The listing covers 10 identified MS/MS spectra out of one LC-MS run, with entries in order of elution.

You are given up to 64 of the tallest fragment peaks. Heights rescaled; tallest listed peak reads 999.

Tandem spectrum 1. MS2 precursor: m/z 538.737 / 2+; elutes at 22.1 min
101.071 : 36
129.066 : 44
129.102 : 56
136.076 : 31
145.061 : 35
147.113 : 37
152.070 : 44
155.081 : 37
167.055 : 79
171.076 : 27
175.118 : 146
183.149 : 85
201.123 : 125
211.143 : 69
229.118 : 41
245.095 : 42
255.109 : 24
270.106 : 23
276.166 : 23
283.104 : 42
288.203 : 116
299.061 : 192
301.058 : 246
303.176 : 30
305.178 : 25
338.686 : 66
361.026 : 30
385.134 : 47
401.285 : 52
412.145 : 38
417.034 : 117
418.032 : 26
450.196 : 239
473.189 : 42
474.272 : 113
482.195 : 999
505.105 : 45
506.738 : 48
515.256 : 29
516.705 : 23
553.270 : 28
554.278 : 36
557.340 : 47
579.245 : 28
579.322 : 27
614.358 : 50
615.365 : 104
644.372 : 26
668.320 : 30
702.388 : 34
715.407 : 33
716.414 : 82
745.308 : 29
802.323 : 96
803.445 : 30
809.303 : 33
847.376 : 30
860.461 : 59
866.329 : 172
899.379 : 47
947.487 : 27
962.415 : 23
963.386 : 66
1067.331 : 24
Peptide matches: {"LPGDDM[Oxidation]EAGR": "99%"}
Annotated peaks: 175.118 [y1 +R]; 303.176 [y3 +AG]; 579.245 [y5 +M[Oxidation]E]; 809.303 [y7 +DD]; 866.329 [y8 +G]; 963.386 [y9 +P]; 482.195 [y9^2]; 211.143 [b2 +LP]; 515.256 [y5-CH4SO]; 745.308 [y7-CH4SO]; 899.379 [y9-CH4SO]; 450.196 [y9-CH4SO^2]; 473.189 [y9-H2O^2]; 183.149 [a2]; 506.738 [precursor-CH4SO^2]; 270.106 [internal PGD]; 385.134 [internal PGDD]

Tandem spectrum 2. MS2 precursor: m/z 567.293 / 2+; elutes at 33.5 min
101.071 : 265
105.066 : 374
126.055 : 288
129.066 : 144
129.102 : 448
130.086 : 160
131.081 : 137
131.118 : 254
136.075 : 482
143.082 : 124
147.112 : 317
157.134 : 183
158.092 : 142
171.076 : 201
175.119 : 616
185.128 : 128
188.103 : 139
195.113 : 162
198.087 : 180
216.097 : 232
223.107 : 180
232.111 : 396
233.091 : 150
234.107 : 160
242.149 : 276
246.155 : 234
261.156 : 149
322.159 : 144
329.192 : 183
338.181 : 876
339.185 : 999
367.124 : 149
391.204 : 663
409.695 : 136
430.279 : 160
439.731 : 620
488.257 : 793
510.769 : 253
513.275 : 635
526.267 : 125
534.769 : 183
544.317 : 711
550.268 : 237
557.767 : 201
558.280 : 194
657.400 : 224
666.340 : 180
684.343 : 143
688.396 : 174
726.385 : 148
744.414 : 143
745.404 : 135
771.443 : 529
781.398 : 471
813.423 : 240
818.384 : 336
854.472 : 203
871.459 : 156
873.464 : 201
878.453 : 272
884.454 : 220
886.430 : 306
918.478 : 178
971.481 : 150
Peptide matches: {"NTM[Oxidation]NINAIAR": "99%"}
Annotated peaks: 175.119 [y1 +R]; 246.155 [y2 +A]; 430.279 [y4 +AI]; 544.317 [y5 +N]; 657.400 [y6 +I]; 771.443 [y7 +N]; 918.478 [y8 +M[Oxidation]]; 216.097 [b2 +NT]; 158.092 [y1-NH3]; 198.087 [b2-H2O]; 188.103 [a2]; 558.280 [precursor-H2O^2]

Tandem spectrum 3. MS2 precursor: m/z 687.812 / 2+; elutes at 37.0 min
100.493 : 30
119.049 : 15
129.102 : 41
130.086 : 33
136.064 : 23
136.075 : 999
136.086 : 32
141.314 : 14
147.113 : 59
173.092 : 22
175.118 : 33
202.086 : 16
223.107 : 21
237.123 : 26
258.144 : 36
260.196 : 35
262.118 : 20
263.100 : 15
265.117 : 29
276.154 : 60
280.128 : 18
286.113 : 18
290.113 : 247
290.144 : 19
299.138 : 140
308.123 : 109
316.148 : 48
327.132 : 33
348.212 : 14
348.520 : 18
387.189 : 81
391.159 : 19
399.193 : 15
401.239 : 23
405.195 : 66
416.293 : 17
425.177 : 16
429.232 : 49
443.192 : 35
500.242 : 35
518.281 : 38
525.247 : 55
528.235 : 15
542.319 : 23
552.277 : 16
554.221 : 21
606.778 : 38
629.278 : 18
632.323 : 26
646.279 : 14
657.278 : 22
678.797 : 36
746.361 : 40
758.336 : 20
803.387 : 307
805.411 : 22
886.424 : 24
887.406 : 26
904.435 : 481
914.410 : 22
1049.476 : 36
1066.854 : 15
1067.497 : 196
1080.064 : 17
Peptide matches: {"GSYYTGNNIEEK": "99%"}
Annotated peaks: 147.113 [y1 +K]; 276.154 [y2 +E]; 405.195 [y3 +E]; 518.281 [y4 +I]; 632.323 [y5 +N]; 746.361 [y6 +N]; 803.387 [y7 +G]; 904.435 [y8 +T]; 1067.497 [y9 +Y]; 308.123 [b3 +GSY]; 129.102 [y1-H2O]; 130.086 [y1-NH3]; 258.144 [y2-H2O]; 387.189 [y3-H2O]; 886.424 [y8-H2O]; 887.406 [y8-NH3]; 525.247 [y9-H2O^2]; 606.778 [y10-H2O^2]; 290.113 [b3-H2O]; 554.221 [b5-H2O]; 280.128 [a3]; 237.123 [internal YT-CO]; 265.117 [internal YT]; 286.113 [internal GNN]; 299.138 [internal YY-CO]; 327.132 [internal YY]; 136.075 [Imm-Y]

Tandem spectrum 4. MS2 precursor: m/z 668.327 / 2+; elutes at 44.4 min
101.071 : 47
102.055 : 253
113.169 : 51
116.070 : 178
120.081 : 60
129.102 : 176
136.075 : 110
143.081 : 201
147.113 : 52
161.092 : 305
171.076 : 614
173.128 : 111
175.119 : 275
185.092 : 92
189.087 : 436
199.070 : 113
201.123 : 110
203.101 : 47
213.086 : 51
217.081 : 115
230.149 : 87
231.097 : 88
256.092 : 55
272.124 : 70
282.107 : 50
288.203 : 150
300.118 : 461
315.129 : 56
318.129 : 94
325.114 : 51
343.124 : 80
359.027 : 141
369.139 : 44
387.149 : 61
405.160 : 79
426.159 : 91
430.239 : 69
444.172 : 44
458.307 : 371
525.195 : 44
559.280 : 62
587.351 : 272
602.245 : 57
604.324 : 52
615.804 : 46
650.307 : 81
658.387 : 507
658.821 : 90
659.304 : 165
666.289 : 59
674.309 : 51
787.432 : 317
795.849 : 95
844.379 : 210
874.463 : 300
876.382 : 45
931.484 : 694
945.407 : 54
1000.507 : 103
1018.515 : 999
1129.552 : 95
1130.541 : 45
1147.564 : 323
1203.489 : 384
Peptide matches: {"STESGSEAEGLIR": "90%"}
Annotated peaks: 175.119 [y1 +R]; 288.203 [y2 +I]; 458.307 [y4 +GL]; 587.351 [y5 +E]; 658.387 [y6 +A]; 787.432 [y7 +E]; 874.463 [y8 +S]; 931.484 [y9 +G]; 1018.515 [y10 +S]; 1147.564 [y11 +E]; 189.087 [b2 +ST]; 318.129 [b3 +E]; 405.160 [b4 +S]; 1000.507 [y10-H2O]; 1129.552 [y11-H2O]; 1130.541 [y11-NH3]; 615.804 [y12-H2O^2]; 171.076 [b2-H2O]; 300.118 [b3-H2O]; 387.149 [b4-H2O]; 444.172 [b5-H2O]; 161.092 [a2]; 199.070 [internal ES-H2O]; 203.101 [internal TE-CO]; 213.086 [internal TE-H2O]; 217.081 [internal ES]; 231.097 [internal TE]; 102.055 [Imm-E]

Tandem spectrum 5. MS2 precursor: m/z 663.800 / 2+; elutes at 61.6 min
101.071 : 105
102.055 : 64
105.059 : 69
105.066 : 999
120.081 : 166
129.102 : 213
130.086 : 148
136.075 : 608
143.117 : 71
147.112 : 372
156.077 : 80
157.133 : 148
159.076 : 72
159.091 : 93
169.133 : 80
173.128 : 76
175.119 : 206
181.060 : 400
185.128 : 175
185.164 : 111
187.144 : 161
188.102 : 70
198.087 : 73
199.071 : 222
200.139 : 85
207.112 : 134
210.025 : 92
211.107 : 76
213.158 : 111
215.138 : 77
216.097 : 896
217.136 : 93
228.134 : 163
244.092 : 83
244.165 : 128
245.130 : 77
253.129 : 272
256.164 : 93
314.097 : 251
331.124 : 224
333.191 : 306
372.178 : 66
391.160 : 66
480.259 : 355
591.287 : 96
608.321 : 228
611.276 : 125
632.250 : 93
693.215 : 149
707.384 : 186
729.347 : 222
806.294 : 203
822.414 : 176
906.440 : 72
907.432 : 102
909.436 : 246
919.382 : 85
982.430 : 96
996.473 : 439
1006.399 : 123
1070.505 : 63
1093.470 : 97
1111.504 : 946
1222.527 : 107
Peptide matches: {"SQDSSDVQFWK": "99%"}
Annotated peaks: 147.112 [y1 +K]; 333.191 [y2 +W]; 480.259 [y3 +F]; 608.321 [y4 +Q]; 707.384 [y5 +V]; 822.414 [y6 +D]; 909.436 [y7 +S]; 996.473 [y8 +S]; 1111.504 [y9 +D]; 216.097 [b2 +SQ]; 331.124 [b3 +D]; 129.102 [y1-H2O]; 130.086 [y1-NH3]; 591.287 [y4-NH3]; 1222.527 [y10-NH3]; 611.276 [y10-H2O^2]; 198.087 [b2-H2O]; 199.071 [b2-NH3]; 314.097 [b3-NH3]; 188.102 [a2]; 200.139 [internal VQ-CO]; 228.134 [internal VQ]; 244.092 [internal QD]; 101.071 [Imm-Q]; 120.081 [Imm-F]; 159.091 [Imm-W]

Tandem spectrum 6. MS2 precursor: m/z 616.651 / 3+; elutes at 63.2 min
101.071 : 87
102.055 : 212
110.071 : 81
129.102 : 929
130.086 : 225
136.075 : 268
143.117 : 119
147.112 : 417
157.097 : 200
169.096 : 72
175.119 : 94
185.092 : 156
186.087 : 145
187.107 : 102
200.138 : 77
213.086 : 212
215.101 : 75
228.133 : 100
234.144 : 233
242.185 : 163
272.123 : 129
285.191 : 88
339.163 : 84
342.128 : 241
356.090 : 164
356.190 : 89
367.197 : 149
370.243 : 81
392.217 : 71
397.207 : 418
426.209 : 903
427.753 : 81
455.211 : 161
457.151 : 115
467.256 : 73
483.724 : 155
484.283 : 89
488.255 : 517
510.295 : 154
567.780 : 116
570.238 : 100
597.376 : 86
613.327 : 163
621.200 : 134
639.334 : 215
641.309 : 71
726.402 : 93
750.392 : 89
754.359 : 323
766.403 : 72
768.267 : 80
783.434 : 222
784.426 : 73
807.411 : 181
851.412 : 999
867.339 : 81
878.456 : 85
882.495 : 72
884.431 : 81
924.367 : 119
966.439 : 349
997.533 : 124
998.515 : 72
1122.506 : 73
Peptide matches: {"LKQNLEGVDPDEIYSK": "99%"}
Annotated peaks: 147.112 [y1 +K]; 234.144 [y2 +S]; 397.207 [y3 +Y]; 510.295 [y4 +I]; 639.334 [y5 +E]; 754.359 [y6 +D]; 851.412 [y7 +P]; 426.209 [y7^2]; 966.439 [y8 +D]; 483.724 [y8^2]; 242.185 [b2 +LK]; 370.243 [b3 +Q]; 484.283 [b4 +N]; 597.376 [b5 +L]; 783.434 [b7 +EG]; 392.217 [b7^2]; 882.495 [b8 +V]; 997.533 [b9 +D]; 129.102 [y1-H2O]; 130.086 [y1-NH3]; 467.256 [b4-NH3]; 766.403 [b7-NH3]; 157.097 [internal GV]; 185.092 [internal DP-CO]; 187.107 [internal VD-CO]; 200.138 [internal NL-CO]; 213.086 [internal DP]; 215.101 [internal VD]; 228.133 [internal NL]; 272.123 [internal GVD]; 342.128 [internal PDE]; 356.190 [internal QNL]; 455.211 [internal PDEI]; 101.071 [Imm-Q]; 102.055 [Imm-E]; 136.075 [Imm-Y]

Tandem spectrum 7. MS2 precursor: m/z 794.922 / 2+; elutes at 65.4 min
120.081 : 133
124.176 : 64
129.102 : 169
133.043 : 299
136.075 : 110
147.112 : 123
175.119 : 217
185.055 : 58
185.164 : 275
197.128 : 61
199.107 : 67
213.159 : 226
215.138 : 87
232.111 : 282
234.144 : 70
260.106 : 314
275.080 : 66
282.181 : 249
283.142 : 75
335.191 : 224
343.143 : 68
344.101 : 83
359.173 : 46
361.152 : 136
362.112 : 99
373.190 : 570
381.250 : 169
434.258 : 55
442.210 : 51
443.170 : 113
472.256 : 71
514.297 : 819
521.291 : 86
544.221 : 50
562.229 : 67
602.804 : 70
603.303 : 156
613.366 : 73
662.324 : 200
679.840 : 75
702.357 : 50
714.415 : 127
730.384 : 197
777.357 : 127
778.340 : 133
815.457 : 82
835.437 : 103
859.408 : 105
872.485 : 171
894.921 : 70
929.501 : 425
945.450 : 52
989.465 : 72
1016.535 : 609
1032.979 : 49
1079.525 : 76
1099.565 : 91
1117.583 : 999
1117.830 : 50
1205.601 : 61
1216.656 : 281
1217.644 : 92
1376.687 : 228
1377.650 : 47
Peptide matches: {"IVC[Carbamidomethyl]VTSGGTTVPLER": "99%"}
Annotated peaks: 175.119 [y1 +R]; 514.297 [y4 +PLE]; 613.366 [y5 +V]; 714.415 [y6 +T]; 815.457 [y7 +T]; 872.485 [y8 +G]; 929.501 [y9 +G]; 1016.535 [y10 +S]; 1117.583 [y11 +T]; 1216.656 [y12 +V]; 1376.687 [y13 +C[Carbamidomethyl]]; 213.159 [b2 +IV]; 373.190 [b3 +C[Carbamidomethyl]]; 472.256 [b4 +V]; 1099.565 [y11-H2O]; 679.840 [y13-H2O^2]; 185.164 [a2]; 197.128 [internal VP]; 232.111 [internal VC[Carbamidomethyl]-CO]; 260.106 [internal VC[Carbamidomethyl]]; 343.143 [internal C[Carbamidomethyl]VT-H2O]; 359.173 [internal VC[Carbamidomethyl]V]; 361.152 [internal C[Carbamidomethyl]VT]; 133.043 [Imm-C(cam)]

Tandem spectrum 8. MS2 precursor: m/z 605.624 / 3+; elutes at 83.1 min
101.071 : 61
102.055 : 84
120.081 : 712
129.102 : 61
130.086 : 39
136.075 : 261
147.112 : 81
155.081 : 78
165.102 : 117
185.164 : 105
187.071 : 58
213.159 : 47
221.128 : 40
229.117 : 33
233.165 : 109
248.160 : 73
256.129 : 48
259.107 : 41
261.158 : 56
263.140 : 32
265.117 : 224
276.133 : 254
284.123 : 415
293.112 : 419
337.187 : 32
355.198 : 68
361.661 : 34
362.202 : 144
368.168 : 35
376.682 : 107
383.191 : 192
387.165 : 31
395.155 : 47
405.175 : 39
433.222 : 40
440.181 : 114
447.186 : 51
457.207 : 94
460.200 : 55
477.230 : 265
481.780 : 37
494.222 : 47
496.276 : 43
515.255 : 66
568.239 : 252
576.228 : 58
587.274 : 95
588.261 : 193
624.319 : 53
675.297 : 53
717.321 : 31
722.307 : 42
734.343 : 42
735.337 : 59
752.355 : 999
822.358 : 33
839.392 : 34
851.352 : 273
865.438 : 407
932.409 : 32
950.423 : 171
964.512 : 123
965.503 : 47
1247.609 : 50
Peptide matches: {"YEFQPGEVLFQDNTK": "99%"}
Annotated peaks: 147.112 [y1 +K]; 248.160 [y2 +T]; 362.202 [y3 +N]; 477.230 [y4 +D]; 752.355 [y6 +FQ]; 376.682 [y6^2]; 865.438 [y7 +L]; 433.222 [y7^2]; 964.512 [y8 +V]; 624.319 [y11^2 +PGE]; 293.112 [b2 +YE]; 440.181 [b3 +F]; 568.239 [b4 +Q]; 722.307 [b6 +PG]; 851.352 [b7 +E]; 950.423 [b8 +V]; 129.102 [y1-H2O]; 130.086 [y1-NH3]; 460.200 [y4-NH3]; 587.274 [y5-H2O]; 588.261 [y5-NH3]; 734.343 [y6-H2O]; 368.168 [y6-NH3^2]; 932.409 [b8-H2O]; 265.117 [a2]; 155.081 [internal PG]; 185.164 [internal VL-CO]; 187.071 [internal GE]; 213.159 [internal VL]; 229.117 [internal EV]; 233.165 [internal LF-CO]; 261.158 [internal LF]; 276.133 [internal FQ]; 284.123 [internal PGE]; 383.191 [internal PGEV]; 387.165 [internal EFQ-H2O]; 405.175 [internal EFQ]; 496.276 [internal PGEVL]; 101.071 [Imm-Q]; 102.055 [Imm-E]; 120.081 [Imm-F]; 136.075 [Imm-Y]

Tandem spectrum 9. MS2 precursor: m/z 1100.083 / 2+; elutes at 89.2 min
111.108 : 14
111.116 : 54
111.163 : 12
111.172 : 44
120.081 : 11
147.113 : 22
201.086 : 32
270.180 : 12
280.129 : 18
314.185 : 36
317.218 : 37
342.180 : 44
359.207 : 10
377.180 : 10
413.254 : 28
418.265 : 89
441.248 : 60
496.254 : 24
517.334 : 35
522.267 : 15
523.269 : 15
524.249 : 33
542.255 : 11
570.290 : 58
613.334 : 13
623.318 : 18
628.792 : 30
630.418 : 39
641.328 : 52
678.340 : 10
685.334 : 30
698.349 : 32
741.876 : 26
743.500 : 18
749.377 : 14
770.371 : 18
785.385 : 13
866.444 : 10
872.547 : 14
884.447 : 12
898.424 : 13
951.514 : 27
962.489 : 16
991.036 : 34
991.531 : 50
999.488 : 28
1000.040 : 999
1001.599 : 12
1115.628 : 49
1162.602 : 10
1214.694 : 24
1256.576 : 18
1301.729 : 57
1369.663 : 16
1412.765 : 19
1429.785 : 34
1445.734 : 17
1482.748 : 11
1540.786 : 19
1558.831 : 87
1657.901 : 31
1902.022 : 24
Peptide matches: {"EAPPFVEQSVDQEILVTGIK": "99%"}
Annotated peaks: 147.113 [y1 +K]; 317.218 [y3 +GI]; 418.265 [y4 +T]; 517.334 [y5 +V]; 630.418 [y6 +L]; 743.500 [y7 +I]; 872.547 [y8 +E]; 1115.628 [y10 +DQ]; 1214.694 [y11 +V]; 1301.729 [y12 +S]; 1429.785 [y13 +Q]; 1558.831 [y14 +E]; 1657.901 [y15 +V]; 1902.022 [y17 +PF]; 951.514 [y17^2]; 1000.040 [y18^2 +P]; 201.086 [b2 +EA]; 542.255 [b5 +PPF]; 641.328 [b6 +V]; 770.371 [b7 +E]; 898.424 [b8 +Q]; 1412.765 [y13-NH3]; 991.036 [y18-H2O^2]; 991.531 [y18-NH3^2]; 280.129 [b3-H2O]; 377.180 [b4-H2O]; 524.249 [b5-H2O]; 623.318 [b6-H2O]; 613.334 [a6]; 342.180 [internal PPF]; 441.248 [internal PPFV]; 570.290 [internal PPFVE]; 698.349 [internal PPFVEQ]; 120.081 [Imm-F]

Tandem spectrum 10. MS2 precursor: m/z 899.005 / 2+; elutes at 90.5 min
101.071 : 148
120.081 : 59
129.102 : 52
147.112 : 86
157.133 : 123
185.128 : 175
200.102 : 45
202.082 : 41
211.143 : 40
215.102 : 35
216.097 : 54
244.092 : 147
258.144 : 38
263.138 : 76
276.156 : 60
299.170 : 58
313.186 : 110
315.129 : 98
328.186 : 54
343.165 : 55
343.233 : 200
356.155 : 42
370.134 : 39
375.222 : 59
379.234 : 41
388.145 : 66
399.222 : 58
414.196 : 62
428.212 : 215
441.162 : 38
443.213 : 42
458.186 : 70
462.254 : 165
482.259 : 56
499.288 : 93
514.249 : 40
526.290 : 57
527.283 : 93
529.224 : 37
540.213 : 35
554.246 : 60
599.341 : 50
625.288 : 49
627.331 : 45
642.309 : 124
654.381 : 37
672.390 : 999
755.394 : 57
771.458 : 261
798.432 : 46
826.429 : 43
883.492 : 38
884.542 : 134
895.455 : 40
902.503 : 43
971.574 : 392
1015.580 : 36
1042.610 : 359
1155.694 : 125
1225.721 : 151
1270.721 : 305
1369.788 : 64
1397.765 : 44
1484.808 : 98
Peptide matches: {"LAQDVDLASLVPISVEK": "99%"}
Annotated peaks: 147.112 [y1 +K]; 276.156 [y2 +E]; 375.222 [y3 +V]; 462.254 [y4 +S]; 672.390 [y6 +PI]; 771.458 [y7 +V]; 884.542 [y8 +L]; 971.574 [y9 +S]; 1042.610 [y10 +A]; 1155.694 [y11 +L]; 1270.721 [y12 +D]; 1369.788 [y13 +V]; 1484.808 [y14 +D]; 185.128 [b2 +LA]; 313.186 [b3 +Q]; 428.212 [b4 +D]; 527.283 [b5 +V]; 642.309 [b6 +D]; 755.394 [b7 +L]; 826.429 [b8 +A]; 129.102 [y1-H2O]; 258.144 [y2-H2O]; 654.381 [y6-H2O]; 798.432 [y15-NH3^2]; 895.455 [b9-H2O]; 157.133 [a2]; 499.288 [a5]; 200.102 [internal AQ]; 211.143 [internal PI]; 215.102 [internal DV]; 216.097 [internal QD-CO]; 244.092 [internal QD]; 315.129 [internal AQD]; 328.186 [internal VDL]; 399.222 [internal VDLA]; 414.196 [internal AQDV]; 443.213 [internal DVDL]; 458.186 [internal QDVD]; 101.071 [Imm-Q]

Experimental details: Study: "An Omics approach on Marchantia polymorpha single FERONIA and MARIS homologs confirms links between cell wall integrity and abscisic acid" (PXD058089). The sample was taken from Marchantia polymorpha. The sample: run type: fraction series; material: thallus with rhizoids; pooled conditions: Tak-1, Tak-2, Mpfer-1, Mpmri-1; extract: strong cation exchange fractionation; fraction: SCX fraction 5. Digestion was done with trypsin. Peptides were fragmented with HCD and the spectra were recorded on Q Exactive Plus.